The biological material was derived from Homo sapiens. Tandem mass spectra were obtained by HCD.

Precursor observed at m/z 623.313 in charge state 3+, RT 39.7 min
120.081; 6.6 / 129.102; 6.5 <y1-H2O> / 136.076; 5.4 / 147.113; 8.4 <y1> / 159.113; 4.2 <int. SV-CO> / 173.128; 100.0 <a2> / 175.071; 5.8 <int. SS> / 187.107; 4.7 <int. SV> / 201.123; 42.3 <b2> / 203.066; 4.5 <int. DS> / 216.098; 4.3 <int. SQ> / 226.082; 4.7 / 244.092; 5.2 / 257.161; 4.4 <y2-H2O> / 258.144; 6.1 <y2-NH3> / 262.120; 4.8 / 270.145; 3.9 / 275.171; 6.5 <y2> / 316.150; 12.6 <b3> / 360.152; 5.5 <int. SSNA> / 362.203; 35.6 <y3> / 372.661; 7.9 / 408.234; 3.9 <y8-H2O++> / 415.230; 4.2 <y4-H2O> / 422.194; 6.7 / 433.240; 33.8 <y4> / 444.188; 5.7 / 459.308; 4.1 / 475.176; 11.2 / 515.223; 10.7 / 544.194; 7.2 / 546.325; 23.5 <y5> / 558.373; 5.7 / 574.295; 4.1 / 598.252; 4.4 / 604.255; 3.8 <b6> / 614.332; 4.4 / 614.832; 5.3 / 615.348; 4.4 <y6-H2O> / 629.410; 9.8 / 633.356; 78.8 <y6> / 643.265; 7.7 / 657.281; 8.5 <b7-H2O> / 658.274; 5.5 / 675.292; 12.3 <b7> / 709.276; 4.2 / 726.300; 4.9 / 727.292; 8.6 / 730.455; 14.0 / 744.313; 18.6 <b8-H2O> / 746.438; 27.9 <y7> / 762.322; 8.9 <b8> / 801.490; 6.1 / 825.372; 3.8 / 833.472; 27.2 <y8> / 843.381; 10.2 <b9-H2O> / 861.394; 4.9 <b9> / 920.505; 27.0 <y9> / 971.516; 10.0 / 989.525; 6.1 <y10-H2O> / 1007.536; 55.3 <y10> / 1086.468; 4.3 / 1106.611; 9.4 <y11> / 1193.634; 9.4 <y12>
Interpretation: SLDSSNASVSSSLSLASQK (0.99)
Modified residues: none | Chemical formula: C75H130N22O33 | Calculated mass: 1866.9171 Da | Intensity explained: 77% | Backbone bonds with an ion: 15 of 18 | Measured neutral mass: 1866.917 Da | Residues whose order the peaks leave open: S1-L2, S4-N6